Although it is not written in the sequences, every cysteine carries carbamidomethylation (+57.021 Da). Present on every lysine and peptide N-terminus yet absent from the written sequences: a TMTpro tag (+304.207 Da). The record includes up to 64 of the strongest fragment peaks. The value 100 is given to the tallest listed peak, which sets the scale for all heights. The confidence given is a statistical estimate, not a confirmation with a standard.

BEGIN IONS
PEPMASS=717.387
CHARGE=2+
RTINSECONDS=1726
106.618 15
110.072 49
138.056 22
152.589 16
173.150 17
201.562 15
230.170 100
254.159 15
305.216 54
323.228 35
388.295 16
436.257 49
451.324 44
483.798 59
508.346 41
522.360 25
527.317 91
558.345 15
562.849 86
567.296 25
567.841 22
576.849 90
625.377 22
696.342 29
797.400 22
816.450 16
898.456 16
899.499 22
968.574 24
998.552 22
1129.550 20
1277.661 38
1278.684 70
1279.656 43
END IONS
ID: MMETEGK, probability 0.99
Chemical formula: C48[13C]14H106N10[15N]4O19S2 | Theoretical neutral mass: 1432.7551 Da | Bond coverage: 6 of 6 | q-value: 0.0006 | Protein: Gem-associated protein 5 (Gemin5, Q8BX17) | Residues: 904-910 | Order not shown by the fragments: none
Ions assigned:
451.324: y1+
508.346: y2+
436.257: b1+
567.296: b2+
696.342: b3+
797.400: b4+
305.216: cleaved tag

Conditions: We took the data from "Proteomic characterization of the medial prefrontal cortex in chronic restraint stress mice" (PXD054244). Sample from Mus musculus. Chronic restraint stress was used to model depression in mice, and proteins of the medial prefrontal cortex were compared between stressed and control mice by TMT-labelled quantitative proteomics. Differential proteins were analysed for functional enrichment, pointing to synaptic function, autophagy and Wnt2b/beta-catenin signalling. Experimental condition: material: medial prefrontal cortex. The digest was prepared with trypsin. Instrument used: Orbitrap Fusion Lumos.